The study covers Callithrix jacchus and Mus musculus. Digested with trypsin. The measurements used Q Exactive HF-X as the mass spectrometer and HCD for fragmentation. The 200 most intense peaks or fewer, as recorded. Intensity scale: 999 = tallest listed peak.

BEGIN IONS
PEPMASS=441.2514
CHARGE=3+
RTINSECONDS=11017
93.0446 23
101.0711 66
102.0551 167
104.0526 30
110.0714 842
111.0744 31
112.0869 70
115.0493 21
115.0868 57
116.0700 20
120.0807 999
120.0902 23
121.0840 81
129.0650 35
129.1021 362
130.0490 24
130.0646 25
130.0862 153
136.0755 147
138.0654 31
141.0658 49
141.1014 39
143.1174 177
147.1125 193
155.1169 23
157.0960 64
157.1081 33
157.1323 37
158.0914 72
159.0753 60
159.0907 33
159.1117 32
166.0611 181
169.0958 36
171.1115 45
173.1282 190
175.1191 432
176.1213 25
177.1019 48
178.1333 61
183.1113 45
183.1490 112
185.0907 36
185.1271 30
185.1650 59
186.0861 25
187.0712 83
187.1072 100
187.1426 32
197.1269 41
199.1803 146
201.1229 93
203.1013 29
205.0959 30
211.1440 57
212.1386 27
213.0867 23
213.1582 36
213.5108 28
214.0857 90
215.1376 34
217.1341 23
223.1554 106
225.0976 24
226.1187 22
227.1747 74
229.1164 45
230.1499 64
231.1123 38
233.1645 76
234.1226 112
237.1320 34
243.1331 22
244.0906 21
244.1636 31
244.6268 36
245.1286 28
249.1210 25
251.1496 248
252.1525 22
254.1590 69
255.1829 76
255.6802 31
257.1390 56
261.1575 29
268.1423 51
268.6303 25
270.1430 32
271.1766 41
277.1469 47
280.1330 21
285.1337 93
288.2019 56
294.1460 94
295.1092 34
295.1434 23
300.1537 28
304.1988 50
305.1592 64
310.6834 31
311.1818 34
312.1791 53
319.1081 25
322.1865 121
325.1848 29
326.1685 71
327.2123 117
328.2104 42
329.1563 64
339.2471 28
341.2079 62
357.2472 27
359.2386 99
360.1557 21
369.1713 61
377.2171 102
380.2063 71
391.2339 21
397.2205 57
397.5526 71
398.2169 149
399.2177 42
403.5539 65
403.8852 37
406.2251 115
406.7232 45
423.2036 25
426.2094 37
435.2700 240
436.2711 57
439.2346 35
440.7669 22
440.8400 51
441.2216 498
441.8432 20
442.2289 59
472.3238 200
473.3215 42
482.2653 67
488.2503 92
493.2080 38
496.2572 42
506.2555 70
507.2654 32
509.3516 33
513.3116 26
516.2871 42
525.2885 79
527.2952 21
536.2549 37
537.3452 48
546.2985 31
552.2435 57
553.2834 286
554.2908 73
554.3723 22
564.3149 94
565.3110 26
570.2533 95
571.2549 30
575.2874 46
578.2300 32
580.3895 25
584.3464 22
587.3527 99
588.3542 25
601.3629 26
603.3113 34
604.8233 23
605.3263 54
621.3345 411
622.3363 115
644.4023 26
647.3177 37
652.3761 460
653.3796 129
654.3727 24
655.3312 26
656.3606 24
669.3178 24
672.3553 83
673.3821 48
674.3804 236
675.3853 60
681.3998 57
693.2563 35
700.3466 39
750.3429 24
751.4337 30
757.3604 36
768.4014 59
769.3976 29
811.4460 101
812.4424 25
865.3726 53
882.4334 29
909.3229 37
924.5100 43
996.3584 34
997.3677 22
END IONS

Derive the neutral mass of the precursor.
Computed: 1320.732 Da. Method: (m/z − 1.00728) × 3.

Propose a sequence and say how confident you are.
LHFLHSDLALR (prob. 99%)

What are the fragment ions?
175.1191 y1
288.2019 y2
359.2386 y3
472.3238 y4
587.3527 y5
674.3804 y6
811.4460 y7
406.2251 y7^2
924.5100 y8
604.8233 y10^2
403.5539 y10^3
251.1496 b2
398.2169 b3
157.1081 y1-H2O
158.0914 y1-NH3
271.1766 y2-NH3
656.3606 y6-H2O
397.2205 y7-H2O^2
527.2952 y9-H2O^2
380.2063 b3-H2O
565.3110 b10-H2O^2
223.1554 a2
300.1537 int(DLA)
110.0714 immonium H
112.0869 immonium R-NH3
120.0807 immonium F
111.0744 immonium H M+1
121.0840 immonium F M+1
176.1213 y1 M+1
252.1525 b2 M+1
399.2177 b3 M+1
403.8852 y10^3 M+1
406.7232 y7^2 M+1
588.3542 y5 M+1
675.3853 y6 M+1
812.4424 y7 M+1